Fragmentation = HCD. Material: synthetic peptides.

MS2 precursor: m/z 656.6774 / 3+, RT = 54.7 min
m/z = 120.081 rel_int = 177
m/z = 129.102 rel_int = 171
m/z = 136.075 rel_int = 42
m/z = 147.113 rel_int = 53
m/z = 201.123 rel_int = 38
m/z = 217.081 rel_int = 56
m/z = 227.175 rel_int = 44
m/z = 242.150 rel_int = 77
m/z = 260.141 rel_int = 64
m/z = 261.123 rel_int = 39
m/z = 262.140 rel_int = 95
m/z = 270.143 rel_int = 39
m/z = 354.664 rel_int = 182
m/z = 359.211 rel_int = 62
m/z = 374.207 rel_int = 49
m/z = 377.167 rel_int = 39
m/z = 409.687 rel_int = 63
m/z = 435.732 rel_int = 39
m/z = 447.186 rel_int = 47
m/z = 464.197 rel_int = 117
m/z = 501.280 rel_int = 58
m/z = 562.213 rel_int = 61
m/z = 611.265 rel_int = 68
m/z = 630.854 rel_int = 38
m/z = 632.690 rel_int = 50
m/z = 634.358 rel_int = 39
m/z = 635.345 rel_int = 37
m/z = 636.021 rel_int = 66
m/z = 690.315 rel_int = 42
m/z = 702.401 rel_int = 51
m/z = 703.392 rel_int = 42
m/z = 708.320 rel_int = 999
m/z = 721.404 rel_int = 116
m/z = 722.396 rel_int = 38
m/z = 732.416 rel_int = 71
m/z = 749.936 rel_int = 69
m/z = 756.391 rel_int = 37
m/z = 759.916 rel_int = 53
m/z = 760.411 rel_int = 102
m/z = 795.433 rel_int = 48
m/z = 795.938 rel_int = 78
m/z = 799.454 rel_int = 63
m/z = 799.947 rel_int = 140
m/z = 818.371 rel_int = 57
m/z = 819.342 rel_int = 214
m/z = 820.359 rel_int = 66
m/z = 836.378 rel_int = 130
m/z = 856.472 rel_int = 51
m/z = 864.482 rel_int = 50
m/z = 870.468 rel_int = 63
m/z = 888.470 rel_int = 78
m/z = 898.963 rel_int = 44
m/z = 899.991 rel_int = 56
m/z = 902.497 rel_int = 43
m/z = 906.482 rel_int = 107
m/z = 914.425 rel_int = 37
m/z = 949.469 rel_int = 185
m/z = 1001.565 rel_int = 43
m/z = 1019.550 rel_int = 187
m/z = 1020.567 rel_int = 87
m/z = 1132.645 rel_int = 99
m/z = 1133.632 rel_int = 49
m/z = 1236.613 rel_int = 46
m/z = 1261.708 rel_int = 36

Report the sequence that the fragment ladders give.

The uncharged mass of the precursor at m/z 656.6774 (3+) is 1967.010 Da.

y series, reading in from the C-terminus, initial value water plus a proton (19.018):
y1 147.113: +128.095 = K
y2 262.140: +115.027 = D
y3 377.167: +115.027 = D
y4 464.197: +87.030 = S
y5 611.265: +147.068 = F
y6 708.320: +97.055 = P
y7 836.378: +128.058 = Q
y8 949.469: +113.091 = L/I
y 1236.613: +287.144 = a gap that may be M + R, or T + W (this step gives no order)
Step from the last y ion to MH+: 731.40 = an open gap

For the b series, read from the N-terminus and start from a proton (1.007):
b2 260.141: +259.134 = a gap that may be K + M (this step gives no order)
b3 359.211: +99.070 = V
b 732.416: +373.205 = an open gap
b 906.482: +174.066 = maybe S + S
b 1019.550: +113.068 = L/I
b 1132.645: +113.095 = L/I

These steps get as far as [259.134 Da]V[373.205 Da][174.066 Da]LLQPFSDDK, leaving the gaps open. L is written for L/I.

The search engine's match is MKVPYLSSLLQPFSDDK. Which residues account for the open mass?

MK accounts for the 259.134 gap (calc. 259.135).
PYL accounts for the 373.205 gap (calc. 373.200).
SS accounts for the 174.066 gap (calc. 174.064).
Total: 1967.007 Da calculated, 1967.010 Da from the precursor.

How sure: 99%
Ion assignments: {"y1": 147.113, "y2": 262.140, "y3": 377.167, "y4": 464.197, "y5": 611.265, "y6": 708.320, "y6++": 354.664, "y7": 836.378, "y8": 949.469, "y11": 1236.613, "b2": 260.141, "b3": 359.211, "b6": 732.416, "b8": 906.482, "b9": 1019.550, "b10": 1132.645, "b11++": 630.854, "y1-H2O": 129.102, "y6-H2O": 690.315, "y7-H2O": 818.371, "y7-H2O++": 409.687, "b8-H2O": 888.470, "b9-H2O++": 501.280, "internal LS": 201.123, "internal LL": 227.175, "internal LQ": 242.150, "internal PY": 261.123, "internal PYL": 374.207, "internal PFSD": 447.186, "internal PFSDD": 562.213, "Imm-F": 120.081, "Imm-Y": 136.075}